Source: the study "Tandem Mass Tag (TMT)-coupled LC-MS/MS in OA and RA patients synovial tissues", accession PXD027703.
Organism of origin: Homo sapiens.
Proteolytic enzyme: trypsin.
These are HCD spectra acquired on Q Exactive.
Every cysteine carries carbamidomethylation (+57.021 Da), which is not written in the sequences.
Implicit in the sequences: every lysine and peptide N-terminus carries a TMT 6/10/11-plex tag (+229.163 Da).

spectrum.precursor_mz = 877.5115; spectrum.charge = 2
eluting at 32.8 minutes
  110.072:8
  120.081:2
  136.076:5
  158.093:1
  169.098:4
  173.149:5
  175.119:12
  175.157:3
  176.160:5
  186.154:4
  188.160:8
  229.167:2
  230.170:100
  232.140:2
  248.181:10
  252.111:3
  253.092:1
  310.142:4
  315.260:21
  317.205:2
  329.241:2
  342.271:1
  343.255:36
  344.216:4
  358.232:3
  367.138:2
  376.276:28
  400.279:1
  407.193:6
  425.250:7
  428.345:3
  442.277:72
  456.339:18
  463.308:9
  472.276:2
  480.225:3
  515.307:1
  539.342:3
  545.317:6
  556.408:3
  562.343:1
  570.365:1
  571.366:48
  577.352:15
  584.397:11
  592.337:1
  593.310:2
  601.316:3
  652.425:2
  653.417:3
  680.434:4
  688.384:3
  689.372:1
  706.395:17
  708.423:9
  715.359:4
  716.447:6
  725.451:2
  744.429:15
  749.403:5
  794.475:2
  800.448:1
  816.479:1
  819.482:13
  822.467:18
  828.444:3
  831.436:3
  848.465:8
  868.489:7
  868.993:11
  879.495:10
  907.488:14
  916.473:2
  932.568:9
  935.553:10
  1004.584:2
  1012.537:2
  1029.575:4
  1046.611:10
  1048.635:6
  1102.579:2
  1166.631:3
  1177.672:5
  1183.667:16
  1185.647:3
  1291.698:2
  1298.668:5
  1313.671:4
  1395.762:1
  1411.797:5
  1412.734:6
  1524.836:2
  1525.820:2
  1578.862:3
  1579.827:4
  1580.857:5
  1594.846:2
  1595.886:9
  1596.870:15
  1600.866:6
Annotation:
  376.276 y1
  463.308 y2
  577.352 y3
  706.395 y4
  819.482 y5
  932.568 y6
  1046.611 y7
  1183.667 y8
  592.337 y8^2
  343.255 b1
  456.339 b2
  571.366 b3
  708.423 b4
  822.467 b5
  935.553 b6
  1048.635 b7
  1177.672 b8
  688.384 y4-H2O
  689.372 y4-NH3
  1029.575 y7-NH3
  1166.631 y8-NH3
  315.260 a1
  428.345 a2
  680.434 a4
  794.475 a5
  868.993 prec-NH3^2
  252.111 internal-HN
  253.092 internal-DH
  367.138 internal-DHN
  110.072 immonium H
  230.170 cleaved tag
Best hit: ILDHNLLENSK (0.99)
Mods: only the fixed ones | Theoretical neutral mass: 1753.0140 Da | Error: -3.2 ppm | Bond coverage: 10 of 10 | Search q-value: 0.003 | Species: Homo sapiens | Neutral mass: 1753.008 Da | Cleavage: one end was not made by the enzyme | Residues whose order the peaks leave open: none